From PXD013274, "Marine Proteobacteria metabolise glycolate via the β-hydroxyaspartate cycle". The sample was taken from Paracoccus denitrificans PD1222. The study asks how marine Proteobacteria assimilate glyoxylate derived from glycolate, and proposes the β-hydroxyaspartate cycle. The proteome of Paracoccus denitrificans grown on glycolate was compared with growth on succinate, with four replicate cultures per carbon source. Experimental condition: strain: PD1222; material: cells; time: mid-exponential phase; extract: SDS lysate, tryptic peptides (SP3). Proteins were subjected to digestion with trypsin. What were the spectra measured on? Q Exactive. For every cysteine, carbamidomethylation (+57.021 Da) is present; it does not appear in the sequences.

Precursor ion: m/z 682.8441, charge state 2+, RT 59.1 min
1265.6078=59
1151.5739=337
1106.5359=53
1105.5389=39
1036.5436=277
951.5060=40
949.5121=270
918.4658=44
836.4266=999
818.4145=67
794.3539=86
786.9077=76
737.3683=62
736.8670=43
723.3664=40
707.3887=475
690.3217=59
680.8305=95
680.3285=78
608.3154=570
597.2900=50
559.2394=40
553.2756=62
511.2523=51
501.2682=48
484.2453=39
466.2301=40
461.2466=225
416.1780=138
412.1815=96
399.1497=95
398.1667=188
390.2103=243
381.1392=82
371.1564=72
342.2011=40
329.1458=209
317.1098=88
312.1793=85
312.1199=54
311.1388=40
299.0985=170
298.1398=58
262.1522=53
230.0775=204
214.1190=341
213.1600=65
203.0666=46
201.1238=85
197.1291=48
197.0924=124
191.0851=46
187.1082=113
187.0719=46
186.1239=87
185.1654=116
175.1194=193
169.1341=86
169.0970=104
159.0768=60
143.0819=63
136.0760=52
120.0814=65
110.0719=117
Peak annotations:
120.0814  immonium F
159.0768  internal AS
175.1194  y1+
186.1239  a2+
197.0924  b2-NH3+
201.1238  internal SI
203.0666  internal DS
214.1190  b2+
230.0775  internal ND
262.1522  y2+
299.0985  internal NDS-H2O
311.1388  b3-H2O+
312.1199  b3-NH3+
317.1098  internal NDS
329.1458  b3+
342.2011  internal IEV
390.2103  y4+
398.1667  b4-H2O+
399.1497  b4-NH3+
416.1780  b4+
461.2466  y5+
511.2523  b5-H2O+
608.3154  y6+
707.3887  y7+
818.4145  y8-H2O+
836.4266  y8+
949.5121  y9+
1036.5436  y10+
1151.5739  y11+
1265.6078  y12+
Best match: VNDSIEVFAGASR
Reliability: 0.99
Lower-ranked matches: none
Precursor mass error: +0.3 ppm
Backbone bonds with an ion: 11 of 12
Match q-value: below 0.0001
From protein: TonB-dependent receptor (Pden_2610, A1B5A3)
Location: 424-436
Protein's organism: Paracoccus denitrificans
Precursor neutral mass: 1363.674 Da
Stretches of unproven order: G10-A11